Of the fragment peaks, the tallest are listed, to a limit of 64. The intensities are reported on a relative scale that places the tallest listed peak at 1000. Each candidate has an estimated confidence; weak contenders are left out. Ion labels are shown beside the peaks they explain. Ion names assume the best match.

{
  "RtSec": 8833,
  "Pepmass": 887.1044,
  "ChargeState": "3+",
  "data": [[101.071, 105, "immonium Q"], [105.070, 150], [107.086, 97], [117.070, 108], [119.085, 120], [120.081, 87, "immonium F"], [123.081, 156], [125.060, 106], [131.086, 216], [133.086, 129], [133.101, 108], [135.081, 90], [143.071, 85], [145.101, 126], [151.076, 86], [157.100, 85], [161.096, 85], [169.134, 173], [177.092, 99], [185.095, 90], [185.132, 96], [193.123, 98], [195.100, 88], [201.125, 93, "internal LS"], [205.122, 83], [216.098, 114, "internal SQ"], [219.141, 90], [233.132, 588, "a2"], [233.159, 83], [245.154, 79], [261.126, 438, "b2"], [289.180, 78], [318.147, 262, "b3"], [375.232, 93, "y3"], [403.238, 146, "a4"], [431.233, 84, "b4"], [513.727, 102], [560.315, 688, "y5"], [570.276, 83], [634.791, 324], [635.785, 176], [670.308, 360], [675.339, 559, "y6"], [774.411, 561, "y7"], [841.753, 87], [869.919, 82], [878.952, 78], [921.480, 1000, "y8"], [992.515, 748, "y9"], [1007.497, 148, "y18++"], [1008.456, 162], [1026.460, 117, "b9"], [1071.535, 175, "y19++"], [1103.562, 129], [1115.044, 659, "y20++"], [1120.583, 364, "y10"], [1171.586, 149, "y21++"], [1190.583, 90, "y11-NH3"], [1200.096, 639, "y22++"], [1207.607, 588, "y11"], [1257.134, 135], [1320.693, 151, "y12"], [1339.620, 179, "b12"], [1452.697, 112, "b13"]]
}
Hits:
1. M(+15.99)LGLSQEQTIEALSQAFVDGQSLR, carrying a sodium ion in place of a proton (+21.982 Da) at an undetermined site	90%
Observed mass: 2658.291 Da

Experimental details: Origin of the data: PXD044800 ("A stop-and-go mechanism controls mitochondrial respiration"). The sample was obtained from Saccharomyces cerevisiae. Sample conditions: material: mitochondria. The digesting enzyme was trypsin. Spectra from Orbitrap Exploris 480.